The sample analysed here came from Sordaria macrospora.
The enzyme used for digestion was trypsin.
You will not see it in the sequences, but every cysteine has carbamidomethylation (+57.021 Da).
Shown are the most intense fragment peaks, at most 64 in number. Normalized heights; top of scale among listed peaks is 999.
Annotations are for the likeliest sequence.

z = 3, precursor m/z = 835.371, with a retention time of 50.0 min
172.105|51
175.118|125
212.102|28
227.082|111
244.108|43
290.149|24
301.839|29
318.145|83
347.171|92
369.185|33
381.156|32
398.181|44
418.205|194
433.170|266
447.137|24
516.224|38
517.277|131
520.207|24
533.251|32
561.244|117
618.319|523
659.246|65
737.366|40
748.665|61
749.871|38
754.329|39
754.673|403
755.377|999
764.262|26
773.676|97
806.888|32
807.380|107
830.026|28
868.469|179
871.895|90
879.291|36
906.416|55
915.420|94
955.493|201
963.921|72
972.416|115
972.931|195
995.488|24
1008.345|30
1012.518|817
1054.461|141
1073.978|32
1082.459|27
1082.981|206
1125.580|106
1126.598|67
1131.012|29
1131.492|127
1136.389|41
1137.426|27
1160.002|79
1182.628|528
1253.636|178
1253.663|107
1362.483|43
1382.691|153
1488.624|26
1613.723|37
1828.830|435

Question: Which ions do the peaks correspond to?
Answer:
mz,ion
175.118,y1
212.102,int GPG
244.108,b2
318.145,int PGY
369.185,y6-H2O^2
398.181,b4
418.205,y3
433.170,int PGYD
447.137,int DSED
517.277,y4
520.207,int PGYDS
533.251,a5
561.244,b5
618.319,y5
737.366,y6-H2O
755.377,y6
806.888,y15^2
868.469,y7
906.416,y17-NH3^2
955.493,y8
963.921,y18-NH3^2
972.416,y18^2
995.488,y9-NH3
1012.518,y9
1073.978,y20-NH3^2
1082.459,y20^2
1125.580,y10
1131.012,y21^2
1182.628,y11
1253.663,y12
1382.691,y13
1828.830,y17

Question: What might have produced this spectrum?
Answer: WGPGYDSEDDEAGLGSIHTVNER
Match probability: 99%

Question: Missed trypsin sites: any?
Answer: There are none.

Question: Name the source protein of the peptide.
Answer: Peptidase M20 dimerisation domain-containing protein (SMACR_08404, A0A8S8ZI54), residues 548 to 570.

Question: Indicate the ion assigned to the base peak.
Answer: Peak m/z 755.377 -> y6: the last 6 residues (HTVNER), charge 1+.

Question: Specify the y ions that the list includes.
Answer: y1, y3, y4, y5, y6, y7, y8, y9, y10, y11, y12, y13, y15, y17, y18, y20 and y21.